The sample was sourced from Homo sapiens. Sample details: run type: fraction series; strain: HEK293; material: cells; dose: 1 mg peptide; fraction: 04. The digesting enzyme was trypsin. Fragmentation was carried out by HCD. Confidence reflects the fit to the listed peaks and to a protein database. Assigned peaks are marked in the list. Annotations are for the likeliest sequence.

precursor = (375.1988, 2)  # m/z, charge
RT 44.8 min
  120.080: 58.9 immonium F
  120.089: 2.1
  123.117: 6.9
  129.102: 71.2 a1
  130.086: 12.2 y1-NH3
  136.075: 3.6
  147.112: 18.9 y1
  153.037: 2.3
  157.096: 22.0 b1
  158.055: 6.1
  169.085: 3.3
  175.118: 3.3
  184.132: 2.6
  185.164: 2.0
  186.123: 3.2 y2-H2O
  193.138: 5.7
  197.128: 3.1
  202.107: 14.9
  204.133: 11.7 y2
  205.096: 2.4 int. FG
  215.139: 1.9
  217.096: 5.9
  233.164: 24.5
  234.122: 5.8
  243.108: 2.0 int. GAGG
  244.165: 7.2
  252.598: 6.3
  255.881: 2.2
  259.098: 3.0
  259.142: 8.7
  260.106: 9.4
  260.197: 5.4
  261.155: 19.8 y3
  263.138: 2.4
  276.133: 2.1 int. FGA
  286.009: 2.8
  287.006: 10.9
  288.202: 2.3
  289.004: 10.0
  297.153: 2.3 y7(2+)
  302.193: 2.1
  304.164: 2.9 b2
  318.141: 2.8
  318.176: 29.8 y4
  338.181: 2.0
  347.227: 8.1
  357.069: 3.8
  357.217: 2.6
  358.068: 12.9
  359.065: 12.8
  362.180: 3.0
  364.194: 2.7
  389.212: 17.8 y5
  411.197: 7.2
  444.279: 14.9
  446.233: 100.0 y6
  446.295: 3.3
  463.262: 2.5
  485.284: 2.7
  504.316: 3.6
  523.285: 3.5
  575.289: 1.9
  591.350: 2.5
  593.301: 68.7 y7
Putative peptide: (+43.01)-LFGAGGGK
Reliability: near certain
Modified residues: carbamylation on the N-terminus
Molecular formula: C33H52N10O10
Calculated mass: 748.3868 Da
Protein match: Charged multivesicular body protein 4b (CHMP4B, Q9H444)
Observed mass: 748.383 Da